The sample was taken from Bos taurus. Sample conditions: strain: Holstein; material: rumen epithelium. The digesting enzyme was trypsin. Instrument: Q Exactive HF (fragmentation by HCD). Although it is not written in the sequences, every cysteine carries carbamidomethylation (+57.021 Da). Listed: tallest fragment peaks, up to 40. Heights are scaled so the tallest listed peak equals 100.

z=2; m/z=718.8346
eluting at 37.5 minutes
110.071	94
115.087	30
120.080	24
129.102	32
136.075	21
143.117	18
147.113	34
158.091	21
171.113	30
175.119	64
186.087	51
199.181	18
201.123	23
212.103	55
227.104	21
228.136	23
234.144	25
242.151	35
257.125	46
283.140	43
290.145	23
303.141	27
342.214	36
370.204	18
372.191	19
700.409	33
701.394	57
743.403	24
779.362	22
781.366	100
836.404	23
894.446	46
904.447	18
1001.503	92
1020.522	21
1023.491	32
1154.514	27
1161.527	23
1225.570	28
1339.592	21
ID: PNAMELPSMYQR - 0.99
Elemental formula: C61H97N17O19S2 | Calculated monoisotopic mass: 1435.6588 Da | Mass error: -2.9 ppm | Explained intensity: 29% | Bond coverage: 6 of 11 | Protein match: Prohibitin-2 (PHB2, Q2HJ97) | Taxon: Bos taurus | Stretches of unproven order: P1-N2, P7-Q11
Fragment annotation: 136.075 Y immonium, 158.091 y1-NH3, 175.119 y1, 212.103 b2, 283.140 b3, 781.366 y6, 894.446 y7, 1023.491 y8, 1225.570 y10